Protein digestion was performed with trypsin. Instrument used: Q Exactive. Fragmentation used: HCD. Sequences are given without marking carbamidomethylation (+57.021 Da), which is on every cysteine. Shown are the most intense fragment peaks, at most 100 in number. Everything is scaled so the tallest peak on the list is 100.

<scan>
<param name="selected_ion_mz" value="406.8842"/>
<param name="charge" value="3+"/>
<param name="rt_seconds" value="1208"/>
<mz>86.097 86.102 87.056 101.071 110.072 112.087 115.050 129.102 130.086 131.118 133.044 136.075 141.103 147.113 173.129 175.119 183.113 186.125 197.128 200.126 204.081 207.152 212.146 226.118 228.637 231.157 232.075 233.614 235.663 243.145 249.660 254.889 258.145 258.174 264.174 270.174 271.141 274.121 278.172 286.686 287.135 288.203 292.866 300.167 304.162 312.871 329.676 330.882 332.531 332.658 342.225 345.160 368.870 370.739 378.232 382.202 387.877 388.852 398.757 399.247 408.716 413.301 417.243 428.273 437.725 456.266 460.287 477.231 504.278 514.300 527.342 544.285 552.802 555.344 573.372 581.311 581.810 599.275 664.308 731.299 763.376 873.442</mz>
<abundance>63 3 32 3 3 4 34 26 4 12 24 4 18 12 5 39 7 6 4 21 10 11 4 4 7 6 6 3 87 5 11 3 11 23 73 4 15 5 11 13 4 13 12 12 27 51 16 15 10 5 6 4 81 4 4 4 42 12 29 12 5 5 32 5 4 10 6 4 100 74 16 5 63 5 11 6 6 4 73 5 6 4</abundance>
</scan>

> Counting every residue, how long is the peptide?
Its length is 9 residues.

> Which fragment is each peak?
175.119: y1 +R, 304.162: y2 +E, 417.243: y3 +L, 504.278: y4 +S, 664.308: y5 +C, 332.658: y5^2, 763.376: y6 +V, 456.266: b3 +RGK[GG], 228.637: b3^2, 278.172: b4^2 +V, 287.135: y2-NH3, 428.273: a3, 86.097: immonium L/I, 112.087: immonium R-NH3, 133.044: immonium C(cam)

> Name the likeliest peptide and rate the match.
RGK[GG]VCSLER
P(correct): 0.99

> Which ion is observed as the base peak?
The peak at m/z 504.278 is y4: the last 4 residues (SLER), charge 1+.

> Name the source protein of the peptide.
Spermatogenesis-defective protein 39 homolog (Vipas39, Q8BGQ1), residues 164 to 172.

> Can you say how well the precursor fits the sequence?
The error is +0.7 ppm, given a calculated m/z of 406.8839.